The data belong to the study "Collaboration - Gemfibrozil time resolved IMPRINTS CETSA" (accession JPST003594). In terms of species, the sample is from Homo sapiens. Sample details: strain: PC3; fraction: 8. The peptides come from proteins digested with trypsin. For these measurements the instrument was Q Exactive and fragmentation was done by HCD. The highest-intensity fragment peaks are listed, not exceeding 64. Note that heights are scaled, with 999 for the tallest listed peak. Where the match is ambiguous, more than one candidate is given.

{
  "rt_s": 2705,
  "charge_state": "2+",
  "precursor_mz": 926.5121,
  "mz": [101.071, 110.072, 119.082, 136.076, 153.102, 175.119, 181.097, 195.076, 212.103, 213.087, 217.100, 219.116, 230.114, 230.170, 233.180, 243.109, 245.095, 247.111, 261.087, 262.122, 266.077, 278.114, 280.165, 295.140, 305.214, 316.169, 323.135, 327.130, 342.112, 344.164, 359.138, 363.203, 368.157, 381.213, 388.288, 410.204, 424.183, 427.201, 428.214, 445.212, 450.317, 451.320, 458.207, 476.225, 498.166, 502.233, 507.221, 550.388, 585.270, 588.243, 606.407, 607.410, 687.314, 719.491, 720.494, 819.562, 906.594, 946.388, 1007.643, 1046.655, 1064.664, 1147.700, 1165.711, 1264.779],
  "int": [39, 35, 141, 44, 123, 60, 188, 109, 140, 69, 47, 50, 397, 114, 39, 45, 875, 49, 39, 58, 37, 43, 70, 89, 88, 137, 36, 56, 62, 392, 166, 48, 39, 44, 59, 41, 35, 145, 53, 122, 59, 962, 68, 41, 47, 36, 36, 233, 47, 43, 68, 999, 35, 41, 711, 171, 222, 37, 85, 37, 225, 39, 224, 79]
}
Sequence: TQNPM[Oxidation]VTGTSVLGVK[TMTpro] (prob. 99%)
Modifications: oxidation on M5 and a TMTpro tag on K15
Elemental formula: C73[13C]7H139N19[15N]2O26S
Calculated mass: 1851.0096 Da
Precursor mass error: +0.0 ppm
Matched intensity: 75%
Bond coverage: 11 of 14
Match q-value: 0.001
Observed mass: 1851.010 Da
Stretches of unproven order: T1-Q2, N3-M5
Fragment annotation: 451.320 is y1 +K[TMTpro], 550.388 is y2 +V, 607.410 is y3 +G, 720.494 is y4 +L, 819.562 is y5 +V, 906.594 is y6 +S, 1007.643 is y7 +T, 1064.664 is y8 +G, 1165.711 is y9 +T, 1264.779 is y10 +V, 230.114 is b2 +TQ, 588.243 is b5 +NPM[Oxidation], 687.314 is b6 +V, 1046.655 is y8-H2O, 1147.700 is y9-H2O, 212.103 is b2-H2O, 213.087 is b2-NH3, 327.130 is b3-NH3, 424.183 is b4-NH3, 217.100 is int. PM[Oxidation]-CO, 219.116 is int. M[Oxidation]V-CO, 243.109 is int. QN, 245.095 is int. PM[Oxidation], 247.111 is int. M[Oxidation]V, 344.164 is int. PM[Oxidation]V, 359.138 is int. NPM[Oxidation], 445.212 is int. PM[Oxidation]VT, 458.207 is int. NPM[Oxidation]V, 502.233 is int. PM[Oxidation]VTG, 101.071 is imm. Q, 305.214 is tag ion